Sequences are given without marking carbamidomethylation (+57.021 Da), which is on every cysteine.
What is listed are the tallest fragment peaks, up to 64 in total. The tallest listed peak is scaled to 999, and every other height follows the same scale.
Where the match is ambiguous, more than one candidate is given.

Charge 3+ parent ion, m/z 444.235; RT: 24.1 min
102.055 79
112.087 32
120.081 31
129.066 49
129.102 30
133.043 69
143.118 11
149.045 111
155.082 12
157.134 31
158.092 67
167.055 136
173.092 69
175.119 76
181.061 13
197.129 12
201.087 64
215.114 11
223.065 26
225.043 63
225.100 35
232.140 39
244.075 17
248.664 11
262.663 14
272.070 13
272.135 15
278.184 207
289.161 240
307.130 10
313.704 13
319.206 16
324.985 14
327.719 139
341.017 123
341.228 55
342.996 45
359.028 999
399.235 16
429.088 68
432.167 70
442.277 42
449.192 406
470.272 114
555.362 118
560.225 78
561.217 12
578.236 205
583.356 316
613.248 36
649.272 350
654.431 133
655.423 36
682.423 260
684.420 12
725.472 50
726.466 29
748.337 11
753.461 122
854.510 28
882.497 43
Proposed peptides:
1) ALRELVAECGGR | 0.99
Elemental formula: C54H95N19O18S | Theoretical neutral mass: 1329.6823 Da | Share of listed intensity explained: 58% | Backbone bonds with an ion: 9 of 11 | Taxon: Homo sapiens | Neutral mass: 1329.683 Da | Order not fixed by the main ion series: A1-R3
Annotated peaks: {"y(1)": 175.12, "y(2)": 232.14, "y(3)": 289.16, "y(4)": 449.19, "y(4) 2+": 225.10, "y(5)": 578.24, "y(6)": 649.27, "y(7)": 748.34, "b(3)": 341.23, "b(4)": 470.27, "b(5)": 583.36, "b(6)": 682.42, "b(7)": 753.46, "b(8)": 882.50, "y(1)-NH3": 158.09, "y(2)-NH3": 215.11, "y(3)-NH3": 272.14, "y(4)-NH3": 432.17, "y(5)-H2O": 560.23, "a(2)": 157.13, "a(4)": 442.28, "a(5)": 555.36, "a(6)": 654.43, "a(8)": 854.51, "int AE-CO": 173.09, "int AE": 201.09, "int LRE": 399.24, "imm(E)": 102.06, "imm(R-NH3)": 112.09, "imm(C(cam))": 133.04}

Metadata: The sample derives from Homo sapiens. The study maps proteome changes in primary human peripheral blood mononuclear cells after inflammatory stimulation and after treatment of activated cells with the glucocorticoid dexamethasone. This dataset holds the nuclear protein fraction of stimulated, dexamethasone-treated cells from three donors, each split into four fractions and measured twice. Conditions of this sample: material: peripheral blood mononuclear cells; treatment: inflammatory stimulation plus dexamethasone; extract: nuclear proteins; method: Q Exactive LC-MS/MS. The digestion used trypsin. For these spectra the fragmentation method was HCD.